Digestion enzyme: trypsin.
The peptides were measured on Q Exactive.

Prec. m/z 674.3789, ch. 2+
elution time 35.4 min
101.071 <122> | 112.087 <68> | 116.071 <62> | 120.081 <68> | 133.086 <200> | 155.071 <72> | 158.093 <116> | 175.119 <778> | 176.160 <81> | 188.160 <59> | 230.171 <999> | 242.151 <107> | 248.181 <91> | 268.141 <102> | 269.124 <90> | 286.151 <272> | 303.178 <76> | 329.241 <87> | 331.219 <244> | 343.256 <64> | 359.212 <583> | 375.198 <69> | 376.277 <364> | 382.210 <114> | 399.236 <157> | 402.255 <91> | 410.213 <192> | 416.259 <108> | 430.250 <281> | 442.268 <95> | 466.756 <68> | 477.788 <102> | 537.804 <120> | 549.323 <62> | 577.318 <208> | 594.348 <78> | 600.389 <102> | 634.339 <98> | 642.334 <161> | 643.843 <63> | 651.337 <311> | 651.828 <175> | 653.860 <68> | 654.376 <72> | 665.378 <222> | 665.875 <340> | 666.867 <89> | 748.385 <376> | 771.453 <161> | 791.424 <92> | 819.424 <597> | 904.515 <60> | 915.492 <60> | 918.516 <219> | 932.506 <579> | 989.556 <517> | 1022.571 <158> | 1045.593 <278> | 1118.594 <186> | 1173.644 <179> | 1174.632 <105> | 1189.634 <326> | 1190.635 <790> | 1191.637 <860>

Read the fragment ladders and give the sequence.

The neutral mass of the precursor (m/z 674.3789, 2+) is 1346.743 Da.

The y ladder begins at 19.018 (water plus a proton) and is read from the C-terminus:
y1 175.119: +156.101 = R
y2 303.178: +128.059 = Q
y3 416.259: +113.081 = L/I
y5 600.389: +184.130 = possibly A + L/I (order not shown)
y7 771.453: +171.064 = possibly G + N (order not shown)
y8 918.516: +147.063 = F
y9 989.556: +71.040 = A
MH+ - last y ion: 358.19 = E with the terminal +229.16

b ions: N-terminus first, starting mass one proton (1.007):
b1 359.212: +358.205 = E with the terminal +229.16
b2 430.250: +71.038 = A
b3 577.318: +147.068 = F
b4 634.339: +57.021 = G
b5 748.385: +114.046 = N
b6 819.424: +71.039 = A
b7 932.506: +113.082 = L/I
b8 1045.593: +113.087 = L/I
b9 1173.644: +128.051 = Q
The gap from the last b ion to the whole peptide (MH+, less water) is 156.10, which corresponds to R

Record: peptide [+229.1629]-EAFGNALLQR, matched; mass 1346.751 Da, calculated. The ladders do not distinguish L from I.

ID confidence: near certain, 99%
Ions assigned: y1 +R (175.119); y2 +Q (303.178); y3 +L (416.259); y5 +AL (600.389); y7 +GN (771.453); y8 +F (918.516); y9 +A (989.556); b1 +[+229.1629]-E (359.212); b2 +A (430.250); b3 +F (577.318); b4 +G (634.339); b5 +N (748.385); b6 +A (819.424); b7 +L (932.506); b8 +L (1045.593); b9 +Q (1173.644); y1-NH3 (158.093); y2-NH3 (286.151); y3-NH3 (399.236); b7-NH3 (915.492); a1 (331.219); a2 (402.255); a3 (549.323); a6 (791.424); a7 (904.515); p-H2O++ (665.378); p-NH3++ (665.875); LQ internal (242.151); imm. Q (101.071); imm. R-NH3 (112.087); imm. F (120.081); intact tag (230.171)